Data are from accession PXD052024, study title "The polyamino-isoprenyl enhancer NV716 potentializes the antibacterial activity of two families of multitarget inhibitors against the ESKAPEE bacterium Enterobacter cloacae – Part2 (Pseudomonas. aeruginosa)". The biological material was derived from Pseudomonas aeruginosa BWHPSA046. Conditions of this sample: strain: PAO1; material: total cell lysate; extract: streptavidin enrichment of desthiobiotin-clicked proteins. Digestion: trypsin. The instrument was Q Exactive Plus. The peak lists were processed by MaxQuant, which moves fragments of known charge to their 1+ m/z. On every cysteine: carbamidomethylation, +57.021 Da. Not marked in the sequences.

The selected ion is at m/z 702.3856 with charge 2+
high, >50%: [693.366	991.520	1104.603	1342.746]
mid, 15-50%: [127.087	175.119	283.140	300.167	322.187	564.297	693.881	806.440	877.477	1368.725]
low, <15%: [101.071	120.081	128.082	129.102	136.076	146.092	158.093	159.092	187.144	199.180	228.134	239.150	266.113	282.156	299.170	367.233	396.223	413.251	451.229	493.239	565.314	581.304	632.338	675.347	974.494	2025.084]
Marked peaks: y1 +R = 175.119, y2 +F = 322.187, y3 +E = 451.229, y6 +IEL = 806.440, y7 +A = 877.477, y8 +N = 991.520, y9 +L = 1104.603, b2 +QK(+43.01) = 300.167, b3 +L = 413.251, y1-17 = 158.093, y5-18 = 675.347, y8-17 = 974.494, b2-18 = 282.156, b2-17 = 283.140, b3-17 = 396.223, b5-17 = 581.304, a1 = 101.071, int LN = 228.134, int LNA = 299.170, immonium F = 120.081
Best hit: QK(+43.01)LNAIELEFR, probability 85%; else something unlisted, probability 15%
PTMs: carbamylation on K2
Formula: C62H102N18O19
Precursor error: -0.2 ppm
Intensity explained: 55%
Protein: Amidophosphoribosyltransferase (purF, Q51342)
Protein positions: 347-357
Taxon: Pseudomonas aeruginosa
Residues the ladder does not order: Q1-K2, I6-L8